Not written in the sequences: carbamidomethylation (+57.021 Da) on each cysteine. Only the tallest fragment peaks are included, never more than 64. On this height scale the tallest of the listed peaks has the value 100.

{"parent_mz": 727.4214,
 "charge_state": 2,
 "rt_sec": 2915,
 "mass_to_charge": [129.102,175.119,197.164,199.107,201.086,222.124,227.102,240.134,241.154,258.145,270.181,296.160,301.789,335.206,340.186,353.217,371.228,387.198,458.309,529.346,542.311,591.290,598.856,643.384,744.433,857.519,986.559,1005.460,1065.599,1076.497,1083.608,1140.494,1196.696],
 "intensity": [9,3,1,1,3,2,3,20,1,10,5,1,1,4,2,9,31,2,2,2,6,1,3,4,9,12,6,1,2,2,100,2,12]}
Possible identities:
1. EKLPELTNAGILR: very strong
Chemical formula: C64H112N18O20; Theoretical neutral mass: 1452.8300 Da; Precursor error: -1.2 ppm; Share of listed intensity explained: 86%; Cleavages seen: 9 of 12; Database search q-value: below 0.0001; Source protein: Beta-lactamase-related domain-containing protein (SMACR_05655, A0A8S8ZLG5); Taxon: Sordaria macrospora; Neutral mass: 1452.828 Da; Residues the ladder does not order: E1-K2, G10-L12
What each peak is: y(1) = 175.12, internal PE-CO = 199.11, internal PE = 227.10, b(2)-H2O = 240.13, b(2) = 258.15, internal LPE = 340.19, b(3)-H2O = 353.22, b(3) = 371.23, y(4) = 458.31, y(5) = 529.35, y(10)²⁺ = 542.31, y(11)²⁺ = 598.86, y(6) = 643.38, y(7) = 744.43, y(8) = 857.52, y(9) = 986.56, y(10)-H2O = 1065.60, y(10) = 1083.61, y(11) = 1196.70

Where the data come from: Sample species: Sordaria macrospora. Recorded for this sample: strain: R19027 (wild type); genotype: wild type; genome: PRJNA391581; material: mycelium; time: 7 days; medium: BMM liquid medium; method: trypsin digestion, pH 8. Cleavage enzyme: trypsin.